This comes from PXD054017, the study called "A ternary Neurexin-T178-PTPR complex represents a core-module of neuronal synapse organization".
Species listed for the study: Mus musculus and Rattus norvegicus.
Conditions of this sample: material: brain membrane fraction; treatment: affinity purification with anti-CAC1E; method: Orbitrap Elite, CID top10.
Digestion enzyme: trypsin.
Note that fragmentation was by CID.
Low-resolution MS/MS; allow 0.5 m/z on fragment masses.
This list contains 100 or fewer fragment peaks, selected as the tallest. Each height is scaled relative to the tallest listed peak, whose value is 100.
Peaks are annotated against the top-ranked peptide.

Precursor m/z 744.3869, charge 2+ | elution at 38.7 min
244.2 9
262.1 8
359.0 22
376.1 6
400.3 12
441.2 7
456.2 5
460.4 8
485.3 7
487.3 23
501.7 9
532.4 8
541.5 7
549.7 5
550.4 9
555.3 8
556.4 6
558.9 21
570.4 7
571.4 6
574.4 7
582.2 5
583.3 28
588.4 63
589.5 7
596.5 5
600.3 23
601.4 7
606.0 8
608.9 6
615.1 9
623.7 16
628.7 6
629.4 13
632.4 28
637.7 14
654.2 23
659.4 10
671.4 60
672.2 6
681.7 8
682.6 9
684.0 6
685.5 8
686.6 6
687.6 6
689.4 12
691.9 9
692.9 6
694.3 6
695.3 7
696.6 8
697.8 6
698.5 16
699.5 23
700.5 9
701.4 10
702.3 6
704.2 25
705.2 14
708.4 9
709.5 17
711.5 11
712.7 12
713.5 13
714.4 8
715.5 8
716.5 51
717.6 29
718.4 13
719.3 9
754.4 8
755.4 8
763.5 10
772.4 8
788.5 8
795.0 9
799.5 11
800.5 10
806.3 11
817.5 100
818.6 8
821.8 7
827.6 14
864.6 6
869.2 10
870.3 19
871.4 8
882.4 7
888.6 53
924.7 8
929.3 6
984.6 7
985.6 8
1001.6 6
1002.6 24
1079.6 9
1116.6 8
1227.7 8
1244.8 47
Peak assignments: 817.5 is y7; 588.4 is y5; 671.4 is b6; 888.6 is y8; 716.5 is y6; 1244.8 is b11; 717.6 is y6 iso1; 583.3 is b5-NH3; 632.4 is y11(2+); 1002.6 is y9; 600.3 is b5; 487.3 is y4; 359.0 is y6(2+); 558.9 is y10(2+); 400.3 is y3; 799.5 is y7-H2O; 244.2 is y2; 772.4 is b7; 1227.7 is b11-NH3; 755.4 is b7-NH3; 1116.6 is y10; 985.6 is y9-NH3; 818.6 is y7 iso1; 754.4 is b7-H2O; 601.4 is b5 iso1; 570.4 is y5-H2O; 589.5 is y5 iso1; 672.2 is b6 iso1; 1001.6 is b9
Potential peptides:
1) [Gln->pyro-Glu]-QIFNNATQTSRPK (confident)
Modifications: cyclisation to pyroglutamate on the N-terminus
Intensity explained: 51%
Bond coverage: 10 of 12
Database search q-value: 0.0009
Precursor neutral mass: 1486.759 Da